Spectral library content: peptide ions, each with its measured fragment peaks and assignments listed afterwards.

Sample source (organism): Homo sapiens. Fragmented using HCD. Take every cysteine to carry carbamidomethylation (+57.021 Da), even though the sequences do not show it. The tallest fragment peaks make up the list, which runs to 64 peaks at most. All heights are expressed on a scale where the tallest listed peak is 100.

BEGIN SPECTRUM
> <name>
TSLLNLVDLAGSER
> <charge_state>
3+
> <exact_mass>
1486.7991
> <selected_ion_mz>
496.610
mass/charge|rel. int.|ion
103.961|5|
110.072|11|
120.081|43|
129.103|23|
133.086|100|
134.711|5|
136.076|22|
143.118|24|
147.114|9|
151.096|5|
171.114|7|
175.119|30|y1
177.112|27|
187.144|5|
189.086|5|b2
199.181|6|
201.124|28|internal SL
215.103|6|internal VD
229.117|8|internal DL
284.161|9|b3-H2O
307.138|6|
391.188|5|y3
415.248|7|b4
448.216|94|y4
464.257|6|
477.824|8|
478.826|8|
492.289|5|
519.255|79|y5
529.299|10|b5
573.669|6|
593.336|8|
598.594|6|
618.329|6|
625.359|19|b6-NH3
627.602|6|
632.332|24|y6
642.377|22|b6
658.362|7|
713.464|6|
713.579|8|
741.458|6|b7
747.364|91|y7
846.430|7|y8
856.476|22|b8
END SPECTRUM
Confidence in the match: confident, 99%

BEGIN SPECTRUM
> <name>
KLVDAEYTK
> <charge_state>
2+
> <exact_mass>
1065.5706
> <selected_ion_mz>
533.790
mass/charge|rel. int.|ion
110.071|3|
129.065|2|
129.102|100|y1-H2O
130.086|12|y1-NH3
136.075|10|Y immonium
147.112|13|y1
175.118|2|
183.149|5|
185.164|3|
187.071|4|internal DA
197.164|19|
201.086|3|internal AE
209.139|2|
221.083|3|
224.175|10|b2-H2O
225.159|9|b2-NH3
230.149|8|y2-H2O
237.133|3|
239.094|3|
242.185|6|b2
248.160|16|y2
260.135|4|
265.118|4|internal YT
268.649|3|
286.138|3|internal VDA
306.216|3|
316.113|9|internal DAE
323.242|7|b3-H2O
324.165|3|
331.207|8|
341.254|4|b3
364.150|4|internal AEY
393.211|2|y3-H2O
411.222|29|y3
415.182|7|internal VDAE
429.198|2|
436.229|4|
439.253|2|b4-NH3
456.282|4|b4
465.196|2|internal AEYT
479.175|7|internal DAEY
519.266|3|
522.253|3|y4-H2O
525.280|8|prec-NH3^2
527.317|2|b5
528.263|2|
540.266|6|y4
547.285|4|
550.249|2|
562.208|3|
578.240|4|
580.224|2|
593.288|3|y5-H2O
611.301|35|y5
639.332|2|b6-NH3
656.357|6|b6
709.312|2|
726.327|25|y6
807.395|13|
819.418|5|b7
825.396|60|y7
920.472|5|b8
938.480|38|y8
948.456|3|
END SPECTRUM
Confidence in the match: confident, 99%